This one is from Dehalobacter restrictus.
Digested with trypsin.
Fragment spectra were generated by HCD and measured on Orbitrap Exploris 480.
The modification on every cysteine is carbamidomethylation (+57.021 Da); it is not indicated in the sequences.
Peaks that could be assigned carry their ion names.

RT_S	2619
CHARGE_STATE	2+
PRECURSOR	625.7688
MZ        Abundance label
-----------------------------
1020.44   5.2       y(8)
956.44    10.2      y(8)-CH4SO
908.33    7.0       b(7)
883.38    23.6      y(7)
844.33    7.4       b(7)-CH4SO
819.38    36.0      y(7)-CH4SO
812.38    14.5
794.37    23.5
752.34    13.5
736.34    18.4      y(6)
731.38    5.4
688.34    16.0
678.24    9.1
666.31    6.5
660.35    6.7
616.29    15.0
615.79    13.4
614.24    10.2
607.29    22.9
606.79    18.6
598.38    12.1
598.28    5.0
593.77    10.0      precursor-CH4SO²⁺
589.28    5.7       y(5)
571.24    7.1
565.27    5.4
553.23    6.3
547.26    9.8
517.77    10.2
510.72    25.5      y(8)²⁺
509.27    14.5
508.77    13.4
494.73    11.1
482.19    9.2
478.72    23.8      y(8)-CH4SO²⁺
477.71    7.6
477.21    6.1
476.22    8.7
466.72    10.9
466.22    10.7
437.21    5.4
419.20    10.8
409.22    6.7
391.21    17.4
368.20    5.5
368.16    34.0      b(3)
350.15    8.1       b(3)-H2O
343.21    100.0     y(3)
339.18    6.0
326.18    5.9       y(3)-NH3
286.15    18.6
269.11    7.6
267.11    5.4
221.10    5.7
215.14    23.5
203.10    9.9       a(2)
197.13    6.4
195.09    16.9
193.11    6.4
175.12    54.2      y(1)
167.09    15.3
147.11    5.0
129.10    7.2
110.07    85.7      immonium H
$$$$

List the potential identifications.
TEHM(ox)FMDPAR
Match confidence: very likely
Alternatives: TEHMFM(ox)DPAR, long shot
The doubt is over which residue is modified.

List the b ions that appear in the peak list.
b3 and b7.

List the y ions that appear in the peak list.
y1, y3, y5, y6, y7 and y8.

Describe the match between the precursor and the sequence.
m/z (calc) = 625.7683; error = +0.9 ppm.